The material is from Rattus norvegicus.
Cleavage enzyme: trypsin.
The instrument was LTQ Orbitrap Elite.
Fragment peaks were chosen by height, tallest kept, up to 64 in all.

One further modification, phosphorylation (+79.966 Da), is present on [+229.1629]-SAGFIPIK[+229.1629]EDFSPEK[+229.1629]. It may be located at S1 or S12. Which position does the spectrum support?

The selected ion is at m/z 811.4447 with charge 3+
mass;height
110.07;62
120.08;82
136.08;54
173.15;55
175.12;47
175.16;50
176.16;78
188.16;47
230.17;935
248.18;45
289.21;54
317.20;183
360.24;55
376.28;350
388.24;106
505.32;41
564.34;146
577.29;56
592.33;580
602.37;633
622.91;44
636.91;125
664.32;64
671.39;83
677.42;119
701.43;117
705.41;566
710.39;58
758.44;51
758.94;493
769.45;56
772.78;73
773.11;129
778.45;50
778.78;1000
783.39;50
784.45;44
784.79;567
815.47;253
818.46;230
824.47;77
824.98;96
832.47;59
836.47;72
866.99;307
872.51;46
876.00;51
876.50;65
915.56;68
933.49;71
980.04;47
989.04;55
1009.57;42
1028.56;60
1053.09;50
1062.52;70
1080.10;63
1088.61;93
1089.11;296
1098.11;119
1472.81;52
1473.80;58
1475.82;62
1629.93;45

The peptide is [+229.1629]-SAGFIPIK[+229.1629]EDFS[+79.9663]PEK[+229.1629], with the modification on S12. Looking at b_4 at 592.33, b_5 at 705.41 and b_10(2+) at 758.94, the match is with S12, not with S1.

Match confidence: 99%
Peak assignments:
imm F: 120.08
intact tag: 230.17
a_1: 289.21
b_1: 317.20
a_2: 360.24
y_1: 376.28
b_2: 388.24
y_2: 505.32
a_4: 564.34
b_4: 592.33
y_3: 602.37
b_8(2+): 636.91
y_4-98: 671.39
a_5: 677.42
b_9(2+): 701.43
b_5: 705.41
y_8-98(2+): 710.39
b_10(2+): 758.94
parent-98(3+): 778.78
b_6-18: 784.45
y_10-98(2+): 815.47
y_5-98: 818.46
b_11(2+): 832.47
b_12-98(2+): 866.99
b_7: 915.56
y_6-98: 933.49
b_14-98(2+): 980.04
y_14-98(2+): 1009.57
y_10-98: 1629.93